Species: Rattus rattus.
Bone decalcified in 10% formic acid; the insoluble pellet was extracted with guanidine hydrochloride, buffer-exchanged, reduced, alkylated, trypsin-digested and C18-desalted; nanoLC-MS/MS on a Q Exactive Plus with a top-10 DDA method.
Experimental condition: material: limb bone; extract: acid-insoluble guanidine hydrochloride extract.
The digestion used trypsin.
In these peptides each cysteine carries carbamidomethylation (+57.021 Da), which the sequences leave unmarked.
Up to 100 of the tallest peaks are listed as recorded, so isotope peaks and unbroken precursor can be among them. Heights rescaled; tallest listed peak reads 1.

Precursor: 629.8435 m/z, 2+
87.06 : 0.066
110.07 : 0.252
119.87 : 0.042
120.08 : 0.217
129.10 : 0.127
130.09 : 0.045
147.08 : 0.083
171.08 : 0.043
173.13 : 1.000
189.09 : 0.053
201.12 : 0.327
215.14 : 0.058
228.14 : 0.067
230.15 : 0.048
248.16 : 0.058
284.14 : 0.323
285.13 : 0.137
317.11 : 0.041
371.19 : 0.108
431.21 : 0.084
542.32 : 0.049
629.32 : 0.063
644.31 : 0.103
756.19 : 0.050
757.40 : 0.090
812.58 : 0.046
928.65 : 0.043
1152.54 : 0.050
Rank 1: SISTIINVFHQ
Certainty: firm, 99%
PTMs: none
Calculated monoisotopic mass: 1257.6717 Da
Intensity explained: 82%
Bond coverage: 6 of 10
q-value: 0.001
Protein: Protein S100-A9 (S100a9, P50116)
Residues: 12-22
Measured neutral mass: 1257.672 Da
Order not shown by the fragments: S1-I2, S3-I5, N7-V8
Marked peaks:
87.06 → imm N
110.07 → imm H
120.08 → imm F
147.08 → y1
171.08 → int. ST-H2O
173.13 → a2
189.09 → int. ST
201.12 → b2
215.14 → int. TI
228.14 → int. IN
284.14 → y2
285.13 → int. FH
371.19 → b4-H2O
431.21 → y3
644.31 → y5
757.40 → y6